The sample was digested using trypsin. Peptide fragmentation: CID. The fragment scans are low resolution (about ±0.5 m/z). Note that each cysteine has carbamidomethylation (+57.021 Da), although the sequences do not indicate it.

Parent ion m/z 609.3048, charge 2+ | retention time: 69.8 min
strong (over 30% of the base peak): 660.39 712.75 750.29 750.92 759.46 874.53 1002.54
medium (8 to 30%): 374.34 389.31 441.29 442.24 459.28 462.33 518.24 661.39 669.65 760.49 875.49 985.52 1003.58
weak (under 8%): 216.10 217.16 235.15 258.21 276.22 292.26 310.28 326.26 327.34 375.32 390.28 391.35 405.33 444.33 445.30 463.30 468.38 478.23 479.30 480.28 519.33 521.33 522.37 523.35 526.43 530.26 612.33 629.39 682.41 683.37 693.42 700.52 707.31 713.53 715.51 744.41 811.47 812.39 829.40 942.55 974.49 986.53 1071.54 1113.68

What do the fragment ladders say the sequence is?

The precursor has m/z 609.3048 and charge 2+, which gives a neutral mass of 1216.595 Da.

y ladder as read from the C-terminus, with water plus a proton (19.018) as the base:
y2 276.22: +257.20 = possibly A + W, or C(+57.02) + P, or E + K/Q, or R + T
y3 389.31: +113.09 = L/I
y4 518.24: +128.93 = E
y6 660.39: +142.15 = a gap consistent with A + A
y7 759.46: +99.07 = V
y8 874.53: +115.07 = D
y9 1002.54: +128.01 = K/Q
End of the y ladder to MH+: 215.06 = possibly K/Q + S, or N + T

We read the b series from the N-terminus, starting from a proton (1.007):
b2 216.10: +215.09 = possibly K/Q + S, or N + T
b4 459.28: +243.18 = possibly D + K/Q, or E + N, or G + W, or R + S
b6 629.39: +170.11 = possibly A + V, or G + L/I
b8 829.40: +200.01 = possibly A + E, or L/I + S, or T + V
b9 942.55: +113.15 = L/I
b10 1071.54: +128.99 = E
Remainder from the last b ion to MH+ minus water: 128.05 = K/Q

Between the cleavages of b 629.39 and y 660.39, by the precursor mass: 71.17 = A
Between the cleavages of b 629.39 and y 518.24, by the precursor mass: 70.98 = A

These singly charged ions give only part of the sequence: [gap 215.09](K/Q)DVAAELE(K/Q). I and L are not distinguished.

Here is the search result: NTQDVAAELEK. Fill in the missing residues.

215.09 Da is NT, whose residues add up to 215.091.
The peptide's calculated mass is 1216.594 Da.

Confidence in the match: confident, 99%
Assignments: y6 (660.39), y8 (874.53), y9 (1002.54), y7 (759.46), y4 (518.24), y3 (389.31), y6 M+1 (661.39), y9 M+1 (1003.58), y8 M+1 (875.49), b4 (459.28), y9-17 (985.52), b4-18 (441.29), y7 M+1 (760.49), b7-17 (683.37), b2 (216.10), y2 (276.22), b3-18 (326.26), a5 (530.26), b8-18 (811.47), y3 M+1 (390.28), b6 (629.39), b6-17 (612.33), y2-18 (258.21), b9 (942.55), b8 (829.40), y9-17 M+1 (986.53), b10 (1071.54), y4 M+1 (519.33), b7-18 (682.41)